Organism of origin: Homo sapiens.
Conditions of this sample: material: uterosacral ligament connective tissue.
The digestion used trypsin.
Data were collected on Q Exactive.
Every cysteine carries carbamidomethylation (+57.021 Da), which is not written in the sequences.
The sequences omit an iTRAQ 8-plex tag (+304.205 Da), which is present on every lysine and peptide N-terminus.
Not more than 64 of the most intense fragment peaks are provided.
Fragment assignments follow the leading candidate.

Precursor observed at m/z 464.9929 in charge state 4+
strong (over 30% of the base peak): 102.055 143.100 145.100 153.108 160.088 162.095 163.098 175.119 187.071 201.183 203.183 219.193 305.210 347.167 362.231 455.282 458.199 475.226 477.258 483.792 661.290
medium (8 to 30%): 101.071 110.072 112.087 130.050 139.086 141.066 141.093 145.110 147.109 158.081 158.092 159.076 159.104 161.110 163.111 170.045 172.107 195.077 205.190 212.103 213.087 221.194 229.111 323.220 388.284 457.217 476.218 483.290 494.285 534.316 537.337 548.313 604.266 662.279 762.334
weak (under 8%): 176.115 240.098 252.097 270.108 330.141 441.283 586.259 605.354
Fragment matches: 101.071 = immonium Q; 102.055 = immonium E; 112.087 = immonium R-NH3; 158.092 = y1-NH3; 175.119 = y1; 229.111 = y4-H2O(2+); 305.210 = tag ion; 330.141 = y3-NH3; 347.167 = y3; 362.231 = b1; 455.282 = b3(2+); 457.217 = y4-H2O; 458.199 = y4-NH3; 475.226 = y4; 477.258 = b2; 483.792 = b4(2+); 548.313 = b5(2+); 586.259 = y5-H2O; 604.266 = y5; 605.354 = internal DKG; 661.290 = y6; 762.334 = y7
Match: GDKGETGEQGDR
Chance of being right: 0.99
Alternative assignments: none
PTMs: only the fixed ones | Calculated monoisotopic mass: 1855.9485 Da | Precursor mass error: -3.3 ppm | Matched intensity: 40% | Species: Homo sapiens | Residues whose order the peaks leave open: G10-D11